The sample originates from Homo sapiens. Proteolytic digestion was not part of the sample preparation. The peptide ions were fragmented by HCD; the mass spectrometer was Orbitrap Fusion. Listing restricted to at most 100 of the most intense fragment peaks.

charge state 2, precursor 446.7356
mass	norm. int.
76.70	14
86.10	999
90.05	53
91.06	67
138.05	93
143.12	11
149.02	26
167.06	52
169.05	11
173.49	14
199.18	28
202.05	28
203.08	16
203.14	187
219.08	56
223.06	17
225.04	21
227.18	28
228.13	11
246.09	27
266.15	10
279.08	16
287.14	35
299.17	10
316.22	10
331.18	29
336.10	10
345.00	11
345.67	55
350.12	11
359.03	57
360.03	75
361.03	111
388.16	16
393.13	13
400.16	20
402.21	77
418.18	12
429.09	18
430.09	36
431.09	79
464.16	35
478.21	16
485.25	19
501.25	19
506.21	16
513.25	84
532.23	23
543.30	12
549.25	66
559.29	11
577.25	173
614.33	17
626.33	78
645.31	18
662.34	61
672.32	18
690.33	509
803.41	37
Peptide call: AM[+15.9949]MGGILLA, probability 0.85 or AMM[+15.9949]GGILLA, probability 0.10
Formula: C38H69N9O11S2
Calculated mass: 891.4558 Da
Mass error: +1.0 ppm
Backbone bonds with an ion: 6 of 8
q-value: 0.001
Observed mass: 891.457 Da
Order taken from the database: A1-M2
Marked peaks (best match): {"86.10": "imm L/I", "90.05": "y1+", "199.18": "internal-IL-CO", "203.14": "y2+", "219.08": "b2+", "227.18": "internal-IL", "228.13": "internal-GGI", "246.09": "internal-MGG", "279.08": "internal-M[+15.9949]M", "316.22": "y3+", "336.10": "internal-M[+15.9949]MG", "350.12": "b3+", "393.13": "internal-M[+15.9949]MGG", "400.16": "b5-CH4SO+", "464.16": "b5+", "513.25": "b6-CH4SO+", "549.25": "a6+", "577.25": "b6+", "626.33": "b7-CH4SO+", "662.34": "a7+", "672.32": "b7-H2O+", "690.33": "b7+", "803.41": "b8+"}